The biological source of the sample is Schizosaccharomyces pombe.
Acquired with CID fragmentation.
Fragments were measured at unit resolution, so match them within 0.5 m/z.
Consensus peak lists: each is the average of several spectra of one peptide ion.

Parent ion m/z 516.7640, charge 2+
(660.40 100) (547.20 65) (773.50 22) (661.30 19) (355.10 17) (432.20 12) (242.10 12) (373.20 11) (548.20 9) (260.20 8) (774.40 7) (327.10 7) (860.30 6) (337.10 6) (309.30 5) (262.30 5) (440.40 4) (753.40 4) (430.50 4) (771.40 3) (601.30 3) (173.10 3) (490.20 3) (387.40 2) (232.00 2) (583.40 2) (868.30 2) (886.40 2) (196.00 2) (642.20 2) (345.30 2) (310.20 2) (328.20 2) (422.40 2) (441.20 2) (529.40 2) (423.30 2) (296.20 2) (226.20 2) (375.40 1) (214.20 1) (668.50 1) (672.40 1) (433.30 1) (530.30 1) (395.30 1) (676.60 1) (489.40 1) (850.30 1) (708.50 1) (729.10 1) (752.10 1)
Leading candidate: DGSLIDGLDK
ID confidence: secure
Other candidates: none found
Modifications: none; Chemical formula: C43H73N11O18; Theoretical neutral mass: 1031.5135 Da; Intensity explained: 81%; Cleavages seen: 7 of 9; Protein's organism: Schizosaccharomyces pombe; Order not fixed by the main ion series: D1-G2, G7-L8
Ions assigned: 173.10 -> b2, 232.00 -> a3, 242.10 -> b3-H2O, 260.20 -> b3, 262.30 -> y2, 355.10 -> b4-H2O, 373.20 -> b4, 387.40 -> y7++, 432.20 -> y4, 433.30 -> y4 13C, 547.20 -> y5, 548.20 -> y5 13C, 583.40 -> b6-H2O, 601.30 -> b6, 660.40 -> y6, 661.30 -> y6 13C, 753.40 -> b8-H2O, 771.40 -> b8, 773.50 -> y7, 774.40 -> y7 13C, 886.40 -> b9